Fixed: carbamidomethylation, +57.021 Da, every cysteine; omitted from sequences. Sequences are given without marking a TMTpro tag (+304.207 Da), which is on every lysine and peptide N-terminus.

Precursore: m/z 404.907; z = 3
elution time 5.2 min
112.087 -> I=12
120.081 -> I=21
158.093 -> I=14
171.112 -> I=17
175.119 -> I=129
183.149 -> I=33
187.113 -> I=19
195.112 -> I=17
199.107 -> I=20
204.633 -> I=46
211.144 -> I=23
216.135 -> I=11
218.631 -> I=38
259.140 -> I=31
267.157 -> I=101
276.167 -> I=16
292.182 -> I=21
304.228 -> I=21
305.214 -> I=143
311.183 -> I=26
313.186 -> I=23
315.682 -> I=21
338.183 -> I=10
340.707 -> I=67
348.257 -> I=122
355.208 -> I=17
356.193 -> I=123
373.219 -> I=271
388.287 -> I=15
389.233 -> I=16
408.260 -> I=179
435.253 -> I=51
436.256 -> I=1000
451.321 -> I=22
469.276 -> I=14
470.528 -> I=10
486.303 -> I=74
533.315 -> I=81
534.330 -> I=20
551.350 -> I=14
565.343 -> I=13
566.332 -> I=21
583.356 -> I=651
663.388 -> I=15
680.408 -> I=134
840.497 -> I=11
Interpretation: MPPPLPTR
Estimated confidence: 0.99
Also possible: n/a
Modified residues: only the fixed ones
Protein: Glial fibrillary acidic protein (GFAP, P14136)
Taxon: Homo sapiens
Observed mass: 1211.699 Da
Order taken from the database: none
Fragment annotation: 112.087 is immonium R-NH3, 158.093 is y1-NH3, 171.112 is int. PT-CO, 175.119 is y1, 183.149 is int. PL-CO, 187.113 is y3^2, 195.112 is int. PP, 199.107 is int. PT, 211.144 is int. PL, 259.140 is y2-NH3, 276.167 is y2, 292.182 is y5^2, 305.214 is tag ion, 340.707 is y6^2, 355.208 is y3-H2O, 356.193 is y3-NH3, 373.219 is y3, 389.233 is y7^2, 408.260 is a1, 436.256 is b1, 469.276 is y4-NH3, 486.303 is y4, 565.343 is y5-H2O, 566.332 is y5-NH3, 583.356 is y5, 663.388 is y6-NH3, 680.408 is y6, 840.497 is b5

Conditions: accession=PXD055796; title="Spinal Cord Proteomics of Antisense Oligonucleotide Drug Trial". The sample was sourced from Homo sapiens. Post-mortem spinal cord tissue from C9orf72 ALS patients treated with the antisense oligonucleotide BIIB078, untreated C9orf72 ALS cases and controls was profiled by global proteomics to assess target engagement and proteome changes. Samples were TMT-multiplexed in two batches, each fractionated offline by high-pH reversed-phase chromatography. Sample conditions: run type: fraction series; material: spinal cord tissue; extract: high-pH reversed-phase peptide fraction; fraction: 06. Digestion of the proteins employed trypsin. Acquisition details: instrument Orbitrap Astral, fragmentation HCD.